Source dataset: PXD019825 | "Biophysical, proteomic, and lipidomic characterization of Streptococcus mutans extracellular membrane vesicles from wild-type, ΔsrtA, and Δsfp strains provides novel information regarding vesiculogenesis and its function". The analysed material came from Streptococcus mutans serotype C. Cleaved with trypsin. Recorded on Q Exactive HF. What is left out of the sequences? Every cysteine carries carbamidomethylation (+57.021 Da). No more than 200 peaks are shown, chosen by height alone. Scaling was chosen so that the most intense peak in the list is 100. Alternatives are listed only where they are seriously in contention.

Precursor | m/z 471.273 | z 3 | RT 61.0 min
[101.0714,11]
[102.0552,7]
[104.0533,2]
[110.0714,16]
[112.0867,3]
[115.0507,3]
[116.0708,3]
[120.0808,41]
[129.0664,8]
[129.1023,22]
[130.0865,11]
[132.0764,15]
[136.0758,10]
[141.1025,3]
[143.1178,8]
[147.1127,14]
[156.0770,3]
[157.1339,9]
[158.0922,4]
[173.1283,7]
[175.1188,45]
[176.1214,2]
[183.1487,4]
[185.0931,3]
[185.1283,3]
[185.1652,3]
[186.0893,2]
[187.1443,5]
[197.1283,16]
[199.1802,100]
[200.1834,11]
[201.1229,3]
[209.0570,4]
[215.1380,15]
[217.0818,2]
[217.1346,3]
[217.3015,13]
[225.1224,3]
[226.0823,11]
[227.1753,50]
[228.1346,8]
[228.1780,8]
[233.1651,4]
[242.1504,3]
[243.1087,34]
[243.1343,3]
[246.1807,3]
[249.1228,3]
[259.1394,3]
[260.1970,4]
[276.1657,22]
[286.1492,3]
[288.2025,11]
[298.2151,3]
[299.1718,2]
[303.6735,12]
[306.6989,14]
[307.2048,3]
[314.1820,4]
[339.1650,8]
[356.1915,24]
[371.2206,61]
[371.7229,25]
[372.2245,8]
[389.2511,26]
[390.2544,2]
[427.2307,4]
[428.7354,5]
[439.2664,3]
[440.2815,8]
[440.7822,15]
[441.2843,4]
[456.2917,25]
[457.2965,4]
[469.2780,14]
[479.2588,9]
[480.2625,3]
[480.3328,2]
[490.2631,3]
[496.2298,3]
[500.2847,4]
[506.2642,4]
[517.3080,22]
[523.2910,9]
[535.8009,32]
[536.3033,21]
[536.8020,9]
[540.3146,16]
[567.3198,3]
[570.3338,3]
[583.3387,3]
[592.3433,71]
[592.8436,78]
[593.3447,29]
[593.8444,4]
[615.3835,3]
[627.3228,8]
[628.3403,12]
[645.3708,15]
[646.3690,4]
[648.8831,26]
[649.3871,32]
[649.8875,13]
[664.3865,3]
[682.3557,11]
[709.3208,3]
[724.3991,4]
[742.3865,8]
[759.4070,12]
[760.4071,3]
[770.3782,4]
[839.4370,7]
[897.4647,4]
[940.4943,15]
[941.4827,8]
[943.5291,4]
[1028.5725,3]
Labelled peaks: 175.1188 y1 +R, 276.1657 y2 +T, 389.2511 y3 +L, 517.3080 y4 +Q, 645.3708 y5 +Q, 759.4070 y6 +N, 943.5291 y8 +AI, 649.3871 y11²⁺ +QLL, 243.1087 b2 +NQ, 356.1915 b3 +L, 469.2780 b4 +L, 540.3146 b5 +A, 158.0922 y1-NH3, 259.1394 y2-NH3, 500.2847 y4-NH3, 628.3403 y5-NH3, 314.1820 y5-H2O²⁺, 742.3865 y6-NH3, 226.0823 b2-NH3, 339.1650 b3-NH3, 523.2910 b5-NH3, 441.2843 a4, 298.2151 internal-LLA, 299.1718 internal-AIN, 427.2307 internal-AINQ, 101.0714 immonium Q, 112.0867 immonium R-NH3, 176.1214 y1 13C, 390.2544 y3 13C, 646.3690 y5 13C, 649.8875 y11²⁺ 13C, 760.4071 y6 13C
Call: NQLLAINQQLTR (prob. 99%)
Bond coverage: 11 of 11 | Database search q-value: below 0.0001 | Protein: DNA recombination protein RmuC (rmuC, A0AAX1K0M4) | Stretches of unproven order: none